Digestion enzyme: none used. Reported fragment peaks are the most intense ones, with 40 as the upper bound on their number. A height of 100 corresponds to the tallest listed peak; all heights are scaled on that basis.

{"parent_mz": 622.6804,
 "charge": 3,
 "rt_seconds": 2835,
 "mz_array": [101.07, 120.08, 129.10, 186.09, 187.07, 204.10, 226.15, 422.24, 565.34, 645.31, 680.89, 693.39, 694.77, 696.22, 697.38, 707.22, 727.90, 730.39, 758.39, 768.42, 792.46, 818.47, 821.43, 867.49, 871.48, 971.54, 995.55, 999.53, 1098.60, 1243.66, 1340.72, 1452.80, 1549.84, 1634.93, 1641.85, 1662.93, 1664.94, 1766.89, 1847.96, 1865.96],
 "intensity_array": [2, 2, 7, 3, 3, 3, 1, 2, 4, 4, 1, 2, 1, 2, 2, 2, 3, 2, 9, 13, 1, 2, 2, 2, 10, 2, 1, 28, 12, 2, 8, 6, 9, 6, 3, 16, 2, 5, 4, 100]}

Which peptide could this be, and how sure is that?
* AADHLHLIQVPKEPIQG | 99%

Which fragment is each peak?
204.10 [y2], 768.42 [y7], 867.49 [y8], 995.55 [y9], 645.31 [b6], 758.39 [b7], 871.48 [b8], 999.53 [b9], 1098.60 [b10], 1452.80 [b13], 1549.84 [b14], 1662.93 [b15], 186.09 [y2-H2O], 187.07 [y2-NH3], 730.39 [a7], 971.54 [a9], 1634.93 [a15], 226.15 [int PK], 565.34 [int PKEPI], 101.07 [imm(Q)]